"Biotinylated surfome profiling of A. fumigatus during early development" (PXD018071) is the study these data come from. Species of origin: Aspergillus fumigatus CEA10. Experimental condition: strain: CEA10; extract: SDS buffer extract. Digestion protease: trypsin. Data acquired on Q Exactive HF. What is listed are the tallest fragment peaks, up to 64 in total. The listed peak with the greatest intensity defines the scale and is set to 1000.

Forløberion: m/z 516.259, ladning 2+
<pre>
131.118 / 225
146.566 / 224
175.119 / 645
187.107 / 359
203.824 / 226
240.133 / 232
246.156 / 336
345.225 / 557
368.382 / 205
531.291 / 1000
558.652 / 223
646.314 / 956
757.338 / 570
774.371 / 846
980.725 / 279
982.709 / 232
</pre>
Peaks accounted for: [(175.119, "y1+"), (240.133, "b3-H2O+"), (246.156, "y2+"), (345.225, "y3+"), (531.291, "y5+"), (646.314, "y6+"), (774.371, "y7+")]
Proposed peptide: GSIQDGEVAR
Certainty: 0.99
Modifications: none
Intensity explained: 64%
Bonds covered: 6 of 9
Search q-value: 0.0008
Source protein: Heat shock protein hsp98 (HSP98, A0A8H4HGN2)
Neutral mass: 1030.503 Da
Order taken from the database: G1-I3, G6-E7